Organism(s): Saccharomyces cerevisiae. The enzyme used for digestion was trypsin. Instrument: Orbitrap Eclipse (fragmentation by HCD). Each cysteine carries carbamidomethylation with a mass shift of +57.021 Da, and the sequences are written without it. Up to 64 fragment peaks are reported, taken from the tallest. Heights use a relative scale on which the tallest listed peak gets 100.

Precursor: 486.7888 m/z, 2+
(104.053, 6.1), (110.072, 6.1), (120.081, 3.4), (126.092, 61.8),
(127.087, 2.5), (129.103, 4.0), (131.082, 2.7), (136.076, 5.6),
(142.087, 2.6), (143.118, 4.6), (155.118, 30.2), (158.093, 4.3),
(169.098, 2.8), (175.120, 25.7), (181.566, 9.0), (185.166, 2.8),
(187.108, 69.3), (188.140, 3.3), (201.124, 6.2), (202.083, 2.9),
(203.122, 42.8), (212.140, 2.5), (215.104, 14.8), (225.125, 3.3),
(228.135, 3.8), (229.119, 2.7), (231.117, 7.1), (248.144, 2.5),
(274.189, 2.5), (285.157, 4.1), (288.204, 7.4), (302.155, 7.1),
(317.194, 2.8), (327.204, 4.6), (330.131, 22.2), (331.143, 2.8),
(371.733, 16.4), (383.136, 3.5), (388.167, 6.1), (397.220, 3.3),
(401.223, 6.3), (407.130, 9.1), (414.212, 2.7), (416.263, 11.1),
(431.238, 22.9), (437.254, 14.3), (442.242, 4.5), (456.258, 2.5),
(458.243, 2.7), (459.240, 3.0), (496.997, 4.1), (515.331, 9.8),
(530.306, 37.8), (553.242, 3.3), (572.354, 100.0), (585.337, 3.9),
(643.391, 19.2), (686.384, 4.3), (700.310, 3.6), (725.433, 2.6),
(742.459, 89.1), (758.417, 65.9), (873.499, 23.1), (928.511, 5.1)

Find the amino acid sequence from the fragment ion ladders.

Converting the precursor at m/z 486.7888 (2+) to neutral mass gives 971.563 Da.

y ions, from the C-terminus, starting at water plus a proton (19.018):
y1 175.120: +156.102 = R
y2 288.204: +113.084 = L/I
y3 416.263: +128.059 = Q
y4 515.331: +99.068 = V
y5 572.354: +57.023 = G
y? 742.459: +170.105 = perhaps A + V, or G + L/I (order unknown)
y? 873.499: +131.040 = M
Gap between the last y ion and the whole peptide (MH+): 99.07 = V

b ladder, read from the N-terminal end, beginning with a proton (1.007):
b2 231.117: +230.110 = perhaps E + T, or M + V (order unknown)
b? 401.223: +170.106 = perhaps A + V, or G + L/I (order unknown)
b? 458.243: +57.020 = G

Combined: VM[gap 170.106]GVQLR. These steps give only the mass of each gap. I and L are not distinguished.

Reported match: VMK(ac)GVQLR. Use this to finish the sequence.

K(ac) accounts for the 170.106 gap (calc. 170.106).
The peptide's calculated mass is 971.559 Da.

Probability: 99%
Ions assigned: [(175.120, "y1"), (288.204, "y2"), (416.263, "y3"), (515.331, "y4"), (572.354, "y5"), (742.459, "y6"), (371.733, "y6^2"), (873.499, "y7"), (437.254, "y7^2"), (231.117, "b2"), (401.223, "b3"), (458.243, "b4"), (158.093, "y1-NH3"), (725.433, "y6-NH3"), (203.122, "a2"), (228.135, "int(K(ac)G)"), (285.157, "int(GVQ)"), (302.155, "int(MK(ac))"), (327.204, "int(K(ac)GV)"), (104.053, "imm(M)"), (126.092, "imm(K(ac)-NH3)"), (143.118, "imm(K(ac))")]
Probably mixed in: DVDLVNAAR, charge 2, m/z 486.76; its peaks: b2 215.104, y3 317.194, b3 330.131, y4 431.238, y5 530.306, y6 643.391, y7 758.417